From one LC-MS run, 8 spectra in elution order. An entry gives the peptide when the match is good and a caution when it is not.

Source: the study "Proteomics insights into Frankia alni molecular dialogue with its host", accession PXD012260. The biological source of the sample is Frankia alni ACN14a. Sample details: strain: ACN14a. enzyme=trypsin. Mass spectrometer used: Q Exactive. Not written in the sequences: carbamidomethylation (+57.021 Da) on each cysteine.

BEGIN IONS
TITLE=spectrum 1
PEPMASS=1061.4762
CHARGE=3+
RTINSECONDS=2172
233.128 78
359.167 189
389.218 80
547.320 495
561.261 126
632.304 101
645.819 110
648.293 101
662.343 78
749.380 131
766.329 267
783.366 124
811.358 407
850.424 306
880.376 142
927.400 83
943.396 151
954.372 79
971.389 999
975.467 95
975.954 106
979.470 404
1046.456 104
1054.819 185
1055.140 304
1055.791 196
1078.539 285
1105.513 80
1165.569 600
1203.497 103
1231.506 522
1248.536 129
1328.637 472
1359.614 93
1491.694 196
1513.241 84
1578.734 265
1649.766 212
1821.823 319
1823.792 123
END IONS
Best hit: RSDTTSYCPYKGDASYYSVETSDGTTLR with an M+2 precursor
Confidence: 99%
Lower-ranked matches: -
Mods: only the fixed ones; Molecular formula: C134H202N36O52S; Matched intensity: 84%; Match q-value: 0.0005; Protein: DUF427 domain-containing protein (FRAAL0533, Q0RT93); Observed mass: 3181.407 Da (M+2 peak); Order taken from the database: R1-D3, P9-Y10, G12-D13, G24-R28
Fragment matches:
- b3, 359.167
- int(PYK), 389.218
- y5, 547.320
- b5, 561.261
- int(PYKGDA), 632.304
- b6, 648.293
- y6, 662.343
- y7, 749.380
- b13^2, 766.329
- a7, 783.366
- b7, 811.358
- y8, 850.424
- a8, 943.396
- b8-17, 954.372
- b8, 971.389
- y18^2, 975.467
- y9, 979.470
- precursor-17^3, 1055.140
- y10, 1078.539
- y20^2, 1105.513
- y11, 1165.569
- b10, 1231.506
- y12, 1328.637
- b11, 1359.614
- y13, 1491.694
- y14, 1578.734
- y15, 1649.766
- y17, 1821.823

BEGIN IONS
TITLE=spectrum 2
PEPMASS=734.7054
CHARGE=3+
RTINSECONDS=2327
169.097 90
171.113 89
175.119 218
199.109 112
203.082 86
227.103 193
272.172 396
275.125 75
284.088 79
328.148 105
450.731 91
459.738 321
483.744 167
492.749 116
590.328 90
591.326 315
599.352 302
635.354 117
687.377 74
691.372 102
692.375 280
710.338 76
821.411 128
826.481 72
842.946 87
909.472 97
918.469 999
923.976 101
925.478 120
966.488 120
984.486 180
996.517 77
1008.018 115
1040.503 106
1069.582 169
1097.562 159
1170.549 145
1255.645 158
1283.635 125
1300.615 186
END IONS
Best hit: ADPASYRPAPGSIPETPGVYR with an M+1 precursor
Confidence: 90%
Lower-ranked matches: -
Mods: none; Molecular formula: C98H149N27O31; Matched intensity: 54%; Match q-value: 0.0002; Protein: UvrABC system protein C (uvrC, Q0RH00); Observed mass: 2201.094 Da (M+1 peak); Order taken from the database: A1-D2, P3-A4, S5-S12, P17-Y20
Fragment matches:
- int(PA), 169.097
- int(TP-28), 171.113
- y1, 175.119
- int(TP), 199.109
- int(PE), 227.103
- int(PET), 328.148
- y8-18^2, 450.731
- y8^2, 459.738
- y5, 591.326
- y6, 692.375
- y7, 821.411
- y8, 918.469
- y17^2, 923.976
- y19^2, 1008.018
- b12, 1170.549
- y12-17, 1255.645
- b13, 1283.635

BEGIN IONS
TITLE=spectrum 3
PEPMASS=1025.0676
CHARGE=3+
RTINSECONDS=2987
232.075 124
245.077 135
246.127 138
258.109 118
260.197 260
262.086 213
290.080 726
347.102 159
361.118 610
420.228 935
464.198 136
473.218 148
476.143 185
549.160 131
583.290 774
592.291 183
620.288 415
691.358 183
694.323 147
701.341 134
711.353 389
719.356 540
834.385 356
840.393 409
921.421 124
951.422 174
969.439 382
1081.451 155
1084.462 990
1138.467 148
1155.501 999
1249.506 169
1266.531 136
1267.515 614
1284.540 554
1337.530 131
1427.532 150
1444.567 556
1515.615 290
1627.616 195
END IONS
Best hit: VGVGCFVDSCGECEACEADEEQYCLK with an M+2 precursor
Confidence: 99%
Lower-ranked matches: -
Mods: only the fixed ones; Molecular formula: C123H187N33O49S5; Matched intensity: 97%; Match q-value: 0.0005; Protein: alcohol dehydrogenase (NADP(+)) (adhA, Q0RJ18); Observed mass: 3072.181 Da (M+2 peak); Order taken from the database: V1-C5, L25-K26
Fragment matches:
- int(AC), 232.075
- int(DE), 245.077
- int(EQ), 258.109
- y2, 260.197
- int(EC-28), 262.086
- int(EC), 290.080
- int(CGE), 347.102
- int(CEA), 361.118
- y3, 420.228
- int(VGCF), 464.198
- b5, 473.218
- int(GECE), 476.143
- y4, 583.290
- a6, 592.291
- b6, 620.288
- a7, 691.358
- y5-17, 694.323
- b7-18, 701.341
- y5, 711.353
- b7, 719.356
- b8, 834.385
- y6, 840.393
- b9, 921.421
- y7-18, 951.422
- y7, 969.439
- b10, 1081.451
- y8, 1084.462
- b11, 1138.467
- y9, 1155.501
- b12-18, 1249.506
- y10-18, 1266.531
- b12, 1267.515
- y10, 1284.540
- b13, 1427.532
- y11, 1444.567
- y12, 1515.615
- b15, 1627.616

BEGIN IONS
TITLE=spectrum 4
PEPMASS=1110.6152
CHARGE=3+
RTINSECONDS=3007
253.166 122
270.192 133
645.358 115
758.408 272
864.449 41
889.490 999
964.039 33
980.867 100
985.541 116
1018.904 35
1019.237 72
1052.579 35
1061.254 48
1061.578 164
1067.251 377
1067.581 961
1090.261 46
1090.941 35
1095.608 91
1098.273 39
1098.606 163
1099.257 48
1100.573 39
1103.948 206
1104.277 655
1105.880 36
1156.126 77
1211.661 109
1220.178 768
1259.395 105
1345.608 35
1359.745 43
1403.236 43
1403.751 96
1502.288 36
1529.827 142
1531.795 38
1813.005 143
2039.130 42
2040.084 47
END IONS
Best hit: IRGPVPGPDFPRPEPISRPAITLPSYELGAK with an M+2 precursor
Confidence: 90%
Lower-ranked matches: -
Mods: none; Molecular formula: C153H243N41O42; Matched intensity: 57%; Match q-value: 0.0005; Protein: Transketolase (TK) (tktB, Q0RP63); Observed mass: 3328.824 Da (M+2 peak); Order taken from the database: I1-R2, G3-V5, P6-D9, F10-R12, P13-E14, P15-S17, P19-L23, P24-K31
Fragment matches:
- b2-17, 253.166
- b2, 270.192
- b12^2, 645.358
- b14^2, 758.408
- y8, 864.449
- b9, 889.490
- precursor-18^3, 1103.948
- precursor-17^3, 1104.277
- y22-17^2, 1211.661
- y22^2, 1220.178
- y13, 1359.745
- y26^2, 1403.236
- y29^2, 1529.827
- b17, 1813.005
- y19, 2039.130

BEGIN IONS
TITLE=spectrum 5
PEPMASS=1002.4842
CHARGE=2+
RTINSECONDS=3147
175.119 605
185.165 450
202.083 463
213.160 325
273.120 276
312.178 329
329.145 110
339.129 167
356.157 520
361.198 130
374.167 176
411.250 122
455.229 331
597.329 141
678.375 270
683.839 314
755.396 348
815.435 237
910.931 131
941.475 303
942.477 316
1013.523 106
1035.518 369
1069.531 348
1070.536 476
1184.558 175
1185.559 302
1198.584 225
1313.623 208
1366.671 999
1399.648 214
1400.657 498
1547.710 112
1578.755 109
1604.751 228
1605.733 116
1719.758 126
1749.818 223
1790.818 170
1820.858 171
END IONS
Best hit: VIADGFSQ(+0.98)DGAWGTWVHR with an M+1 precursor
Confidence: 85%
Lower-ranked matches: VIADGFSQDGAWGTWVHR with an M+2 precursor [5%]
Mods: deamidation on Q8; Molecular formula: C91H127N25O27; Matched intensity: 50%; Protein: Acyl-ACP desaturase (FRAAL0670, Q0RSW0); Observed mass: 2002.954 Da (M+1 peak); Order taken from the database: V1-I2, G10-A11, G13-T14
Fragment matches, assuming the first:
- y1, 175.119
- a2, 185.165
- b2, 213.160
- y2, 312.178
- y3, 411.250
- y4, 597.329
- y6, 755.396
- y7, 941.475
- y7 isotope, 942.477
- y9, 1069.531
- y9 isotope, 1070.536
- y10, 1184.558
- y10 isotope, 1185.559
- y11, 1313.623
- y12, 1400.657
- y13, 1547.710
- y14, 1604.751
- y15, 1719.758
- y16, 1790.818

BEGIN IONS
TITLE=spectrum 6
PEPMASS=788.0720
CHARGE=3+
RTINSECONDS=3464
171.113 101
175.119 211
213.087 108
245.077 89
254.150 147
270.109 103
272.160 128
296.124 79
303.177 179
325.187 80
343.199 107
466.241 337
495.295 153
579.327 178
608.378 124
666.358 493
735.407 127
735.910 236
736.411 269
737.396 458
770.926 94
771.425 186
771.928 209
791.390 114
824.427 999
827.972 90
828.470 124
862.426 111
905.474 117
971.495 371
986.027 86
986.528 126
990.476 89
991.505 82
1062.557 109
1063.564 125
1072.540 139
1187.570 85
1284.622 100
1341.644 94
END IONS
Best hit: ILAAAEEVFGELGAQASTEEVAR with an M+1 precursor
Confidence: 60%
Lower-ranked matches: -
Observed mass: 2361.194 Da (M+1 peak)
Fragment matches:
- y1, 175.119
- y7, 791.390
- y8, 862.426
- y9, 990.476

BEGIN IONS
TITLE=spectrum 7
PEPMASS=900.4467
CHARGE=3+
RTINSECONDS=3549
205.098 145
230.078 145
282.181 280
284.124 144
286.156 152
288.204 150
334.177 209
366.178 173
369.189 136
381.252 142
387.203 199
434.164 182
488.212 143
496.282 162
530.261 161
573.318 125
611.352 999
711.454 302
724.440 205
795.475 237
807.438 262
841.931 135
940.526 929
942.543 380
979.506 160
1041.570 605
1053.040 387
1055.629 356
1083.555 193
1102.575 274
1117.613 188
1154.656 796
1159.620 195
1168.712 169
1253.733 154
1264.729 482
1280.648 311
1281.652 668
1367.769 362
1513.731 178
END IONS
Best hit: GFNDVEEVTSADEHLLFALPPELR with an M+1 precursor
Confidence: 70%
Lower-ranked matches: GFN(+0.98)DVEEVTSADEHLLFALPPELR [20%]
Protein: 4-hydroxy-3-methylbut-2-enyl diphosphate reductase (ispH, Q0RCQ1); Observed mass: 2698.318 Da (M+1 peak)
Fragment matches, assuming the first:
- b2, 205.098
- int(ALP), 282.181
- y2, 288.204
- b4, 434.164
- y5, 611.352
- y6, 724.440
- y7, 795.475
- y8, 942.543
- y9, 1055.629
- y19^2, 1083.555
- y10, 1168.712

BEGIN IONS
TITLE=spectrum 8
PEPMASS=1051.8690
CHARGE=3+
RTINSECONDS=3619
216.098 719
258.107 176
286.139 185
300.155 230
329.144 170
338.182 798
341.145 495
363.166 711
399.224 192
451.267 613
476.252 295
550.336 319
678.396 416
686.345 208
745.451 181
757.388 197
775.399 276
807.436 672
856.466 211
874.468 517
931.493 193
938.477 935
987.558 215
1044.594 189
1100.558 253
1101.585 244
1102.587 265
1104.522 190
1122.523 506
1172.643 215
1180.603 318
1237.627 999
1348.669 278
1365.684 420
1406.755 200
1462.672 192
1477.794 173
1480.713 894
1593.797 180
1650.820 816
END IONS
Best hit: SQFILDAVIDAESIGIDQGELMEQVIYR with an M+1 precursor
Confidence: 99%
Lower-ranked matches: -
Mods: none; Molecular formula: C139H222N34O47S; Matched intensity: 76%; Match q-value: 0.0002; Protein: Trigger factor (tig, Q0RPH4); Observed mass: 3152.585 Da (M+1 peak); Order taken from the database: S1-Q2, L5-A7, A11-I14, E20-L21, Y27-R28
Fragment matches:
- b2, 216.098
- int(EQ), 258.107
- int(DAV), 286.139
- int(LDA), 300.155
- y2, 338.182
- b3, 363.166
- int(LDAV), 399.224
- y3, 451.267
- b4, 476.252
- y4, 550.336
- y5, 678.396
- b7-18, 757.388
- b7, 775.399
- y6, 807.436
- b8, 874.468
- y7, 938.477
- b9, 987.558
- b10, 1102.587
- y9, 1180.603
- y10, 1237.627
- y11-17, 1348.669
- y11, 1365.684
- y12, 1480.713
- y13, 1593.797
- y14, 1650.820